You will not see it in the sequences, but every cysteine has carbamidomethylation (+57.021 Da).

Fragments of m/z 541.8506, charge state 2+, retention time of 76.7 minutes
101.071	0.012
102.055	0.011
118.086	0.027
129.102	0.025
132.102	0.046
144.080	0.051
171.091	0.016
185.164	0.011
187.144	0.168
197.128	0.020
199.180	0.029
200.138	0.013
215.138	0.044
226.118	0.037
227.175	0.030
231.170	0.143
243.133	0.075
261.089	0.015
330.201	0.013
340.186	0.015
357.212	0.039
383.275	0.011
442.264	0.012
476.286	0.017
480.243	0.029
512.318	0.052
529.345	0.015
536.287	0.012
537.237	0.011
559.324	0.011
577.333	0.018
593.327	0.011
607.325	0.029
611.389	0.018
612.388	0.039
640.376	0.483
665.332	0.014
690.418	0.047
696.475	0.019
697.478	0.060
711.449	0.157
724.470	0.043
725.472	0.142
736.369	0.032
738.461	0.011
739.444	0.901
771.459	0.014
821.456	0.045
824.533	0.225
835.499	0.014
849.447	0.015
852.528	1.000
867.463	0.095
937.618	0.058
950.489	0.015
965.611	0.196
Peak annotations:
immonium Q: 101.07
immonium E: 102.06
y1: 118.09
internal LL-CO: 199.18
internal LL: 227.18
y2: 231.17
internal LE: 243.13
b3: 383.28
b4: 512.32
b5: 640.38
a6: 711.45
b6: 739.44
a7: 824.53
b7-NH3: 835.50
b7: 852.53
a8: 937.62
b8: 965.61
Best hit: RLLEQVLLV - 98%
Calculated mass: 1081.6859 Da
Precursor mass error: +0.7 ppm
Share of listed intensity explained: 73%
Bond coverage: 6 of 8
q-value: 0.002
Protein match: Nucleolar protein 9 (NOP9, Q86U38)
Precursor neutral mass: 1081.687 Da
Probable second peptide in the scan: TLAKYLMEL, charge 2, m/z 541.30; its peaks: y1 132.10, b2 215.14, b5 577.33, b6 690.42, b7 821.46, y7 867.46

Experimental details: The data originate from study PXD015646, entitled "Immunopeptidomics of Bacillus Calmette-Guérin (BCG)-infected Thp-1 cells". The study looks for mycobacterial peptides presented by HLA molecules on THP-1 macrophages infected with BCG, to find new tuberculosis vaccine antigens. HLA class I (W6/32) peptides were eluted from infected cells under several conditions (live or heat-killed BCG, with or without IFN-gamma plus anti-IL10, harvested at 1 or 7 days). Each sample was split into two HPLC fraction pools. Recorded for this sample: organism: Homo sapiens infected with Mycobacterium bovis BCG; strain: THP-1; material: macrophage-like cells (PMA-differentiated); treatment: infection with BCG-GFP; extract: HLA class I-bound peptides (W6/32 immunoprecipitation); fraction: pooled even HPLC fractions. Protease treatment was omitted before the peptides were measured. MS used: Orbitrap Fusion Lumos.